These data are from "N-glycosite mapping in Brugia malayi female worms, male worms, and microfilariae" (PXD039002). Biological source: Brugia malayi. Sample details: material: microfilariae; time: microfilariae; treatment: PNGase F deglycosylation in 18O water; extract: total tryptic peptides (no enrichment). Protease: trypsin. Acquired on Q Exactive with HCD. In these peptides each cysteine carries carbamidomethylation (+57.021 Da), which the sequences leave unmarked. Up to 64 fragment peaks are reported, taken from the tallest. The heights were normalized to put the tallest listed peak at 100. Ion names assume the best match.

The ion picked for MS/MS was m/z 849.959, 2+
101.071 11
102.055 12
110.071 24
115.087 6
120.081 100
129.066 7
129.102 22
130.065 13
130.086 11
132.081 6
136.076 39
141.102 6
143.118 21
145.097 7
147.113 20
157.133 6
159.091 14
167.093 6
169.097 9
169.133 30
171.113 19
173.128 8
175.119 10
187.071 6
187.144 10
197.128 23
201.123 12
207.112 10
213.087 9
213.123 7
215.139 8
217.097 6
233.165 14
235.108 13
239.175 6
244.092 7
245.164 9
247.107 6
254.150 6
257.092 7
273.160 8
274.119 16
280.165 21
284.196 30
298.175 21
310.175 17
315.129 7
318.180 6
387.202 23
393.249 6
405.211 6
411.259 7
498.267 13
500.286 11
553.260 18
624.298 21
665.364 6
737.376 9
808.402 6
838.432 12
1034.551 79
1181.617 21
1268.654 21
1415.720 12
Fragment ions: 147.113 -> y1 +K; 310.175 -> y2 +Y; 553.260 -> y5 +GGE; 624.298 -> y6 +A; 737.376 -> y7 +I; 838.432 -> y8 +T; 1034.551 -> y10 +PV; 1181.617 -> y11 +F; 1268.654 -> y12 +S; 1415.720 -> y13 +F; 171.113 -> b2 +GL; 284.196 -> b3 +I; 665.364 -> b6 +FSF; 129.102 -> y1-H2O; 130.086 -> y1-NH3; 500.286 -> b5-H2O; 143.118 -> a2; 101.071 -> int. AG-CO; 129.066 -> int. AG; 169.133 -> int. PV-CO; 173.128 -> int. VT-CO; 187.071 -> int. GE; 187.144 -> int. TI-CO; 197.128 -> int. PV; 201.123 -> int. VT; 207.112 -> int. FS-CO; 215.139 -> int. TI; 217.097 -> int. FS-H2O; 235.108 -> int. FS; 244.092 -> int. GGE; 280.165 -> int. PVT-H2O; 298.175 -> int. PVT; 315.129 -> int. AGGE; 411.259 -> int. PVTI; 102.055 -> immonium E; 120.081 -> immonium F; 136.076 -> immonium Y
Potential peptides:
* GLIFSFPVTIAGGEYK - 99%
PTMs: none
Matched intensity: 73%
Bonds covered: 11 of 15
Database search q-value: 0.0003
From protein: Malate dehydrogenase (bma-mdh-1, A0A0H5S0U1)
Position in protein: 287-302
Species: Brugia malayi
Measured neutral mass: 1697.903 Da